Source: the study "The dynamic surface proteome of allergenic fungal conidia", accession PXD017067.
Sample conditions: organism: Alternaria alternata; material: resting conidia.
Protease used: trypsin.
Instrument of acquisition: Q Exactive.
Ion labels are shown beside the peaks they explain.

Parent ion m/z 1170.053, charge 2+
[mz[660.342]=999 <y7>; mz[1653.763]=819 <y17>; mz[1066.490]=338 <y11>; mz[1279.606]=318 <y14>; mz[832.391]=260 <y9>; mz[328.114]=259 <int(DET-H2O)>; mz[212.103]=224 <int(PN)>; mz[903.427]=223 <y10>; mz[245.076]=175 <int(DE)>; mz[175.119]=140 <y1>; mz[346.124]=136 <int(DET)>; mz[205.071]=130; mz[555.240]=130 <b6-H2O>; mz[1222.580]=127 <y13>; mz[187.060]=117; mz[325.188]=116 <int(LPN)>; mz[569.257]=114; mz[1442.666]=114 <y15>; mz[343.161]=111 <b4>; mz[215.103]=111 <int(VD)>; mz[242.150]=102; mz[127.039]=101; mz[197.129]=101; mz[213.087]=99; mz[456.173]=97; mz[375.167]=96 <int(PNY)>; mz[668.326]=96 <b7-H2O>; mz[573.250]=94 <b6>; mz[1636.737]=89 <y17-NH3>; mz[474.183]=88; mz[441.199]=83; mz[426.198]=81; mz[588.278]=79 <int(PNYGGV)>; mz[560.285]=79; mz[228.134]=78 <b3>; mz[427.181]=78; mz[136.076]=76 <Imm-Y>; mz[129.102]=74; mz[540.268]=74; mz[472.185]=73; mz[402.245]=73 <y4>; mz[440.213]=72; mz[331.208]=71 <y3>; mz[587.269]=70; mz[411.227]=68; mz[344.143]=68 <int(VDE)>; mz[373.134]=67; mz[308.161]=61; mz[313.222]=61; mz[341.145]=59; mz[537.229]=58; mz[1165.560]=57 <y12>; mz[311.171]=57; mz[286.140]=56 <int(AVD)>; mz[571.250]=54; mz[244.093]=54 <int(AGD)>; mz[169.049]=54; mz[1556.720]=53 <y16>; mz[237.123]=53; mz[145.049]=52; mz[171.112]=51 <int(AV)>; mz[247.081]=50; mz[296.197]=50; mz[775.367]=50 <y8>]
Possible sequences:
  GAVDETLPNYGGVYAGDGSNAGVR (prob. 99%)
Theoretical neutral mass: 2338.0826 Da
Share of listed intensity explained: 71%
Backbone bonds with an ion: 17 of 23
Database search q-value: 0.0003
Neutral mass: 2338.091 Da